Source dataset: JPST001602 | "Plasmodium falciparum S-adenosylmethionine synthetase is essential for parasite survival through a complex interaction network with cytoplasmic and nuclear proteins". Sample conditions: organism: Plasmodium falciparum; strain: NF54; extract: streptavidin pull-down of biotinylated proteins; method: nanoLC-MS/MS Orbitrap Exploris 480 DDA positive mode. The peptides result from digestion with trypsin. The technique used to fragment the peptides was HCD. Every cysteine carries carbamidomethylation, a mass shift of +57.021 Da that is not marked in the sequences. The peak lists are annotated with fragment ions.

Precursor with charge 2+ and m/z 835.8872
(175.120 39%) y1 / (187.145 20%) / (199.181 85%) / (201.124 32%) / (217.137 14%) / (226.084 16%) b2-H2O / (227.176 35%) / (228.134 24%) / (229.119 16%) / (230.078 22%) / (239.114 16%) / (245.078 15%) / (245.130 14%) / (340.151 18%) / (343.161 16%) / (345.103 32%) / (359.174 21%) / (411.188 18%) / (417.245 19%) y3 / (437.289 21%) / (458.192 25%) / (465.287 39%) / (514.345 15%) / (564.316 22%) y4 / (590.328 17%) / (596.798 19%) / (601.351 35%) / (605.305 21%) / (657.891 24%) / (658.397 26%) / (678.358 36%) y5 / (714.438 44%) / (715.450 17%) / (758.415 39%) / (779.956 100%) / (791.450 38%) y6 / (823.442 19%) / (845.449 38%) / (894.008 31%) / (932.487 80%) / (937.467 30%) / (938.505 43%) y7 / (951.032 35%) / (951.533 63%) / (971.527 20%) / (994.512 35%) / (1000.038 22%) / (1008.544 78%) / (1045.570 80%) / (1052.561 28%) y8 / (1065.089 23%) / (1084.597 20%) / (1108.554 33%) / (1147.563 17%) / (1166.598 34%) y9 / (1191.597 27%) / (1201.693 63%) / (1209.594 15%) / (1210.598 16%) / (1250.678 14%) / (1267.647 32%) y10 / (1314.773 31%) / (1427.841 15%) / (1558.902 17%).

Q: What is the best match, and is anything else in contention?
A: ENCTNNFLNFLER
Assignment confidence: 99%
Alternatives: none

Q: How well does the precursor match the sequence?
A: The m/z calculates to 835.8832, so the error is +4.8 ppm.

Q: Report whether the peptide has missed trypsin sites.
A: Missed sites: 0.

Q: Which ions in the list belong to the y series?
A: y1, y3, y4, y5, y6, y7, y8, y9 and y10.

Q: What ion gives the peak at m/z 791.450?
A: Ion y6 is the peak at m/z 791.450: the last 6 residues (LNFLER), charge 1+.